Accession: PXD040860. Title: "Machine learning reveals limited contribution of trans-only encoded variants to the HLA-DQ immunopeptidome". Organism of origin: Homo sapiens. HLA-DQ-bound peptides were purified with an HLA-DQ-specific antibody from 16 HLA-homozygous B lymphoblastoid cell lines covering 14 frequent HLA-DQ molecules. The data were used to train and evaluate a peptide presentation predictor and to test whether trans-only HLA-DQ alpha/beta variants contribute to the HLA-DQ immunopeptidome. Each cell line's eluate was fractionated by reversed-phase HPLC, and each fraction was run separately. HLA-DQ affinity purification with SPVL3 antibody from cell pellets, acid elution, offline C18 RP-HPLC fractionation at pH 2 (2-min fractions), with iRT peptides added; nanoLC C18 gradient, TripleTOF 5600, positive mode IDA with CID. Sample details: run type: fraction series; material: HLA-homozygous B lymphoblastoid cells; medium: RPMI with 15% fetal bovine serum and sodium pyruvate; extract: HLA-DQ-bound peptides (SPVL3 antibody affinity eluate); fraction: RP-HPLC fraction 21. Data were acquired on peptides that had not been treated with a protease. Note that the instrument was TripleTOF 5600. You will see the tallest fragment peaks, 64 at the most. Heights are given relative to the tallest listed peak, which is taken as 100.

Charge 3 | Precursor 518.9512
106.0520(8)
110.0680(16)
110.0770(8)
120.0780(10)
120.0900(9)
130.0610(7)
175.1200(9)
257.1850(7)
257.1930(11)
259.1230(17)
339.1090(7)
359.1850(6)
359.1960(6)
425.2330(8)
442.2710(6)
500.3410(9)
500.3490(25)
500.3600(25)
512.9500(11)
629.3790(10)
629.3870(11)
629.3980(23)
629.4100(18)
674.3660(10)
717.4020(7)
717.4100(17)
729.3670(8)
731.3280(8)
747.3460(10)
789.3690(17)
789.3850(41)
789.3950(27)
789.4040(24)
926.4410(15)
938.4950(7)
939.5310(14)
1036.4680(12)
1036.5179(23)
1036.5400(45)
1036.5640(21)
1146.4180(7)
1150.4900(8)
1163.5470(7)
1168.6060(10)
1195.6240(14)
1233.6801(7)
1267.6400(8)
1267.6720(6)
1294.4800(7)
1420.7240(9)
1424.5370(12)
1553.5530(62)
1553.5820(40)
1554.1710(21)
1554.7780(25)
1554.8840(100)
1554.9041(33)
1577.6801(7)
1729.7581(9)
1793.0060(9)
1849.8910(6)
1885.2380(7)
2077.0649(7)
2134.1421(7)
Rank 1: RELAFGDHELVIR
Match confidence: 0.99
PTMs: none
Intensity explained: 16%
Protein match: Sodium/hydrogen exchanger 6 (SLC9A6, Q92581)
Taxon: Homo sapiens
Assignments: {"y1": 175.1200, "y4": 500.3600, "y5": 629.3980, "y8": 938.4950, "b6": 674.3660, "b7": 789.3850, "b8": 926.4410, "b11": 1267.6400, "precursor-H2O+++": 512.9500, "F immonium": 120.0780}